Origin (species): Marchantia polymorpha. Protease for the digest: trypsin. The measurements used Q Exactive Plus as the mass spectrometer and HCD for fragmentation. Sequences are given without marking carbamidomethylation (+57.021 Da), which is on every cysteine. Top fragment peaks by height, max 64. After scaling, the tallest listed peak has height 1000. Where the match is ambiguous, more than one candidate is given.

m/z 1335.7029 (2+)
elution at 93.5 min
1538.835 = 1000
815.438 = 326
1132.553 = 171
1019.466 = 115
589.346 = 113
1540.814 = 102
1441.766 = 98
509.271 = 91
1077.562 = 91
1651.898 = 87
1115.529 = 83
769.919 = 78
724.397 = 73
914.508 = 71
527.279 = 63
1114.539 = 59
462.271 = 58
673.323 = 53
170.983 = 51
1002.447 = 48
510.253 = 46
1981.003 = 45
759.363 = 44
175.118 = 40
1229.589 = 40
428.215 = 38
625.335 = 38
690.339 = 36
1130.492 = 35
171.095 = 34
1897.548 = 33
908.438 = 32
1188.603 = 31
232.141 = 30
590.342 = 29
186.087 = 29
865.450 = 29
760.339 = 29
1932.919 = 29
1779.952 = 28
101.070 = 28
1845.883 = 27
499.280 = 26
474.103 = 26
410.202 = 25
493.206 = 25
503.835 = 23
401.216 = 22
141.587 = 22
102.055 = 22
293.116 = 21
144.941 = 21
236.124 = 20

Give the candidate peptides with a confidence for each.
ELANVYSGGQLPPPAVYVPEPIFGR, probability 99%

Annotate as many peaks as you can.
imm. Q (101.07) | a1+ (102.06) | y1+ (175.12) | AN internal (186.09) | y2+ (232.14) | b4-H2O+ (410.20) | b4+ (428.22) | PPPAV internal (462.27) | b5-H2O+ (509.27) | b5-NH3+ (510.25) | b5+ (527.28) | y5+ (589.35) | PPPAVY internal (625.34) | b6-NH3+ (673.32) | b6+ (690.34) | b7-H2O+ (759.36) | b7-NH3+ (760.34) | y14++ (769.92) | y7+ (815.44) | y8+ (914.51) | b10-NH3+ (1002.45) | b10+ (1019.47) | y9+ (1077.56) | b11-H2O+ (1114.54) | b11-NH3+ (1115.53) | b11+ (1132.55) | b12+ (1229.59) | y13+ (1441.77) | y14+ (1538.84) | y15+ (1651.90) | y16+ (1779.95)

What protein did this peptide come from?
Uncharacterized protein (MARPO_0137s0028, A0A2R6W725), residues 37 to 61.

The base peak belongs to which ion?
m/z 1538.835 = y14+; the last 14 residues (PPPAVYVPEPIFGR), charge 1+.